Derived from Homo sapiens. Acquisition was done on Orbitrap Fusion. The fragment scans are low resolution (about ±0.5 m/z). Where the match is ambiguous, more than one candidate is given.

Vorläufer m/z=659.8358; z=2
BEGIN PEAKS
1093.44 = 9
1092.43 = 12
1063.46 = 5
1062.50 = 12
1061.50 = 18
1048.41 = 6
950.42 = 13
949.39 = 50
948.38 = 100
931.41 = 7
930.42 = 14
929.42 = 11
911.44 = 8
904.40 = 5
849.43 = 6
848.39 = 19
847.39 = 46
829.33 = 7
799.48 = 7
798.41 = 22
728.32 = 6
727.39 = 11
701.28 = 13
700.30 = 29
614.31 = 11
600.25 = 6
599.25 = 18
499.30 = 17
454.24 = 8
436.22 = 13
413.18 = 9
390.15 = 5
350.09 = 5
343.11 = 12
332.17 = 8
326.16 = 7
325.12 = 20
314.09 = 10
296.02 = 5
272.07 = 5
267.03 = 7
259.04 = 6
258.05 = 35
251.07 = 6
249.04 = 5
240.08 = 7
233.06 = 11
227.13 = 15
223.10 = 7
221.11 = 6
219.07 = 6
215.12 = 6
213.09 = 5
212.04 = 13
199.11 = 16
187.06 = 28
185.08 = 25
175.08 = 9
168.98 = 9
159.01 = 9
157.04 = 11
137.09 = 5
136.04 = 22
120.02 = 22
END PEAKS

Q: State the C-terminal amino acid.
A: Residue: arginine (R).

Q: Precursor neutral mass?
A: 1317.657 Da, found by subtracting 1.00728 from the m/z and multiplying the difference by 2.

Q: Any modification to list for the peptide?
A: Yes, it bears a heavy SILAC label on R11.

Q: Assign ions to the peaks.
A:
185.08  y1 +R(+10.01)
314.09  y2 +E
413.18  y3 +V
599.25  y4 +W
700.30  y5 +T
847.39  y6 +F
948.38  y7 +T
1061.50  y8 +I
187.06  b2 +EG
258.05  b3 +A
296.02  y2-H2O
829.33  y6-H2O
930.42  y7-H2O
168.98  b2-H2O
240.08  b3-H2O
454.24  b5-H2O
343.11  a4
120.02  immonium F
600.25  y4 iso1
701.28  y5 iso1
848.39  y6 iso1
949.39  y7 iso1
1062.50  y8 iso1

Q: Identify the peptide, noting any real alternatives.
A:
#1 EGAITFTWVER(+10.01) | very high, 99%

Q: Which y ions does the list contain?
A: y1, y2, y3, y4, y5, y6, y7 and y8.